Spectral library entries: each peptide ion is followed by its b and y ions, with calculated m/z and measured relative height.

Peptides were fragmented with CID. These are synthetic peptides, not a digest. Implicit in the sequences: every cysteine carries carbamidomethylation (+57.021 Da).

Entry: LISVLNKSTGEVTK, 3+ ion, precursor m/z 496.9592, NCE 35
227.1754 / 8.00 [b2+], 384.7525 / 2.00 [b7++], 413.2758 / 2.00 [b4+], 476.2715 / 1.00 [y4+], 478.7924 / 7.00 [b9++], 482.2589 / 5.00 [y9++],
526.3599 / 2.00 [b5+], 533.2930 / 6.00 [y5+], 538.8010 / 6.00 [y10++], 588.3351 / 2.00 [y11++], 631.8512 / 100.00 [y12++], 634.3406 / 2.00 [y6+],
688.3932 / 4.00 [y13++], 721.3727 / 4.00 [y7+]

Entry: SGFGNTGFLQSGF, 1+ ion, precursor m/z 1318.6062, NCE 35
438.1983 / 4.21 [y4+], 551.2824 / 12.63 [y5+], 564.2413 / 3.16 [b6+], 698.3508 / 16.85 [y6+], 755.3723 / 24.21 [y7+], 768.3311 / 9.47 [b8+],
856.4199 / 41.06 [y8+], 881.4152 / 66.31 [b9+], 970.4629 / 21.06 [y9+], 1009.4738 / 100.00 [b10+], 1027.4844 / 54.74 [y10+], 1096.5059 / 45.26 [b11+],
1153.5272 / 35.79 [b12+], 1174.5527 / 35.79 [y11+]

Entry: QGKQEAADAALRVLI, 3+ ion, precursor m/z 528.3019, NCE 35
186.0873 / 1.00 [b2+], 245.1860 / 6.00 [y2+], 314.1823 / 4.00 [b3+], 344.2544 / 3.00 [y3+], 357.1825 / 6.00 [b7++], 378.2605 / 1.00 [y7++],
414.6960 / 14.00 [b8++], 435.7740 / 5.00 [y8++], 442.2408 / 13.00 [b4+], 450.2145 / 16.00 [b9++], 471.2926 / 16.00 [y9++], 485.7331 / 31.01 [b10++],
500.3555 / 48.00 [y4+], 506.8111 / 9.00 [y10++], 542.2751 / 7.00 [b11++], 571.2834 / 2.00 [b5+], 613.4396 / 29.00 [y5+], 620.3256 / 15.00 [b12++],
635.3617 / 3.00 [y12++], 642.3206 / 4.00 [b6+], 669.8599 / 52.00 [b13++], 684.4767 / 32.01 [y6+], 699.4092 / 7.00 [y13++], 713.3577 / 5.00 [b7+],
726.4019 / 100.00 [b14++], 727.9199 / 22.00 [y14++], 755.5138 / 9.00 [y7+], 828.3846 / 4.00 [b8+], 870.5407 / 6.00 [y8+], 941.5778 / 3.00 [y9+]

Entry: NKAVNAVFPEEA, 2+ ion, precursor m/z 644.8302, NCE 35
219.0975 / 2.00 [y2+], 243.1452 / 3.00 [b2+], 299.6690 / 3.00 [b6++], 314.1823 / 3.00 [b3+], 348.1401 / 1.00 [y3+], 349.2032 / 2.00 [b7++],
413.2507 / 20.00 [b4+], 445.1929 / 40.99 [y4+], 471.2638 / 2.00 [b9++], 527.2936 / 100.00 [b5+], 535.7851 / 3.00 [b10++], 587.8088 / 13.00 [y11++],
592.2613 / 50.00 [y5+], 598.3307 / 20.00 [b6+], 600.3064 / 27.00 [b11++], 691.3297 / 16.00 [y6+], 697.3992 / 45.00 [b7+], 762.3668 / 5.00 [y7+],
844.4676 / 52.98 [b8+], 876.4098 / 24.00 [y8+], 941.5203 / 2.00 [b9+], 975.4782 / 2.00 [y9+], 1046.5153 / 6.00 [y10+], 1070.5629 / 4.00 [b10+]

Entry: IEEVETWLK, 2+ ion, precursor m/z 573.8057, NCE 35
243.1339 / 31.01 [b2+], 260.1969 / 3.00 [y2+], 338.6869 / 3.00 [y5++], 372.1765 / 13.00 [b3+], 388.2211 / 2.00 [y6++], 446.2762 / 6.00 [y3+],
452.7424 / 2.00 [y7++], 471.2449 / 8.00 [b4+], 517.2637 / 2.00 [y8++], 547.3239 / 17.00 [y4+], 600.2875 / 5.00 [b5+], 676.3665 / 27.00 [y5+],
701.3352 / 2.00 [b6+], 775.4349 / 27.00 [y6+], 887.4146 / 4.00 [b7+], 904.4775 / 100.00 [y7+], 1000.4986 / 7.00 [b8+], 1033.5200 / 11.00 [y8+]

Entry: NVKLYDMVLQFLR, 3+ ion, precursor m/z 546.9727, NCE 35
175.1190 / 5.00 [y1+], 282.1686 / 5.00 [y4++], 288.2030 / 14.00 [y2+], 338.7107 / 52.00 [y5++], 342.2136 / 3.00 [b3+], 388.2449 / 10.00 [y6++],
432.7178 / 16.00 [b7++], 435.2714 / 52.00 [y3+], 453.7651 / 4.00 [y7++], 455.2976 / 2.00 [b4+], 482.2520 / 85.01 [b8++], 511.2786 / 2.00 [y8++],
538.7941 / 45.00 [b9++], 563.3300 / 81.01 [y4+], 602.8234 / 32.01 [b10++], 618.3610 / 2.00 [b5+], 676.4141 / 100.00 [y5+], 732.8996 / 8.00 [b12++],
733.3879 / 20.00 [b6+], 762.9340 / 1.00 [y12++], 775.4825 / 8.00 [y6+], 864.4284 / 36.01 [b7+], 963.4968 / 38.99 [b8+], 1076.5809 / 3.00 [b9+]

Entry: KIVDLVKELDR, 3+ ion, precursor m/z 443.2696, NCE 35
171.1310 / 14.14 [b3++], 175.1190 / 14.14 [y1+], 228.6445 / 1.01 [b4++], 242.1863 / 2.02 [b2+], 285.1865 / 1.01 [b5++], 290.1459 / 5.05 [y2+],
330.6874 / 26.27 [y5++], 341.2547 / 3.03 [b3+], 380.2216 / 6.06 [y6++], 398.7682 / 5.05 [b7++], 403.2299 / 15.15 [y3+], 436.7636 / 29.30 [y7++],
456.2816 / 12.12 [b4+], 463.2895 / 2.02 [b8++], 494.2771 / 13.13 [y8++], 519.8315 / 2.02 [b9++], 532.2725 / 43.43 [y4+], 543.8113 / 68.70 [y9++],
569.3657 / 19.19 [b5+], 577.3450 / 17.18 [b10++], 600.3533 / 100.00 [y10++], 660.3675 / 26.27 [y5+], 668.4341 / 14.14 [b6+], 759.4359 / 3.03 [y6+],
796.5291 / 2.02 [b7+], 987.5469 / 1.01 [y8+]

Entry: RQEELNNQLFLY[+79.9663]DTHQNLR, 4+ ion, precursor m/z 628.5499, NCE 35
376.1608 / 1.00 [y8+++], 384.7092 / 5.00 [y6++], 385.6932 / 2.00 [b6++], 414.2096 / 2.00 [b3+], 442.2227 / 6.00 [y7++], 462.8782 / 18.99 [y10+++],
500.5729 / 6.00 [y11+++], 506.7440 / 24.00 [b8++], 530.3045 / 1.00 [y4+], 543.2521 / 9.00 [b4+], 563.2860 / 17.00 [b9++], 563.7375 / 35.01 [y8++],
620.2795 / 47.00 [y9++], 656.3362 / 4.00 [b5+], 656.9824 / 3.00 [y15+++], 661.2983 / 1.00 [b15+++], 693.8137 / 100.00 [y10++], 703.9845 / 2.00 [b16+++],
741.9988 / 2.00 [b17+++], 743.0108 / 1.00 [y17+++], 750.3558 / 41.99 [y11++], 770.3792 / 6.00 [b6+], 785.6970 / 1.00 [y18+++], 814.3851 / 4.00 [y12++],
871.4065 / 4.00 [y13++], 872.3906 / 2.00 [b13++], 884.4221 / 2.00 [b7+], 928.4280 / 2.00 [y14++], 1012.4807 / 2.00 [b8+]

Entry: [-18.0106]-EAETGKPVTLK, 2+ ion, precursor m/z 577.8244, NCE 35
183.0764 / 2.00 [b2+], 260.1969 / 7.00 [y2+], 312.1190 / 7.00 [b3+], 343.2340 / 2.00 [y6++], 361.2445 / 13.00 [y3+], 371.7447 / 2.00 [y7++],
413.1667 / 12.00 [b4+], 422.2686 / 43.99 [y8++], 448.2296 / 1.00 [b9++], 460.3130 / 3.00 [y4+], 470.1881 / 4.00 [b5+], 486.7899 / 7.00 [y9++],
522.3084 / 2.00 [y10++], 557.3657 / 100.00 [y5+], 598.2831 / 2.00 [b6+], 685.4607 / 12.00 [y6+], 695.3359 / 2.00 [b7+], 742.4822 / 38.99 [y7+],
794.4043 / 8.00 [b8+], 843.5298 / 10.00 [y8+], 895.4520 / 6.00 [b9+], 972.5724 / 2.00 [y9+], 1008.5360 / 10.00 [b10+]

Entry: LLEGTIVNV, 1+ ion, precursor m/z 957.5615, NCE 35
331.1976 / 2.00 [y3+], 356.2180 / 10.00 [b3+], 413.2395 / 6.00 [b4+], 444.2816 / 6.00 [y4+], 514.2871 / 22.00 [b5+], 545.3293 / 2.00 [y5+],
602.3508 / 10.00 [y6+], 627.3712 / 87.99 [b6+], 726.4396 / 100.00 [b7+], 731.3934 / 34.01 [y7+], 840.4825 / 58.01 [b8+], 844.4775 / 2.00 [y8+]

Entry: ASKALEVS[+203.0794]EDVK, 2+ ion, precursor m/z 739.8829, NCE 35
246.1812 / 43.99 [y2+], 287.1714 / 8.00 [b3+], 358.2085 / 16.00 [b4+], 361.2082 / 7.00 [y3+], 471.2926 / 16.00 [b5+], 490.2508 / 18.01 [y4+],
495.2611 / 2.00 [b8++], 504.7402 / 2.00 [y7++], 559.7824 / 18.99 [b9++], 561.2822 / 3.00 [y8++], 600.3351 / 36.01 [b6+], 617.2959 / 2.00 [b10++],
660.8483 / 24.00 [y10++], 666.8301 / 10.00 [b11++], 699.4036 / 32.01 [b7+], 704.3643 / 21.00 [y11++], 780.3622 / 10.00 [y5+], 879.4305 / 23.00 [y6+],
989.5150 / 22.00 [b8+], 1008.4731 / 34.01 [y7+], 1118.5576 / 10.00 [b9+], 1121.5573 / 29.00 [y8+], 1192.5944 / 25.00 [y9+], 1233.5845 / 100.00 [b10+],
1332.6530 / 8.00 [b11+]

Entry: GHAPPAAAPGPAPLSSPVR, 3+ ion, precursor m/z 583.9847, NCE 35
301.6559 / 2.00 [b7++], 337.1745 / 7.00 [b8++], 371.2401 / 1.00 [y3+], 378.2242 / 9.00 [y7++], 385.7008 / 3.00 [b9++], 414.2116 / 13.00 [b10++],
458.2722 / 1.00 [y4+], 462.7379 / 17.00 [b11++], 498.2565 / 27.00 [b12++], 539.3062 / 100.00 [y11++], 545.3042 / 3.00 [y5+], 546.7829 / 1.00 [b13++],
574.8248 / 10.00 [y12++], 602.3045 / 7.00 [b7+], 603.3250 / 5.00 [b14++], 646.8409 / 2.00 [b15++], 673.3416 / 64.99 [b8+], 690.3569 / 2.00 [b16++],
694.3882 / 2.00 [y15++], 742.9146 / 2.00 [y16++], 755.4410 / 17.00 [y7+], 827.4158 / 8.00 [b10+], 923.5309 / 13.00 [y9+], 924.4686 / 5.00 [b11+],
980.5524 / 4.00 [y10+], 995.5057 / 4.00 [b12+], 1077.6051 / 6.00 [y11+]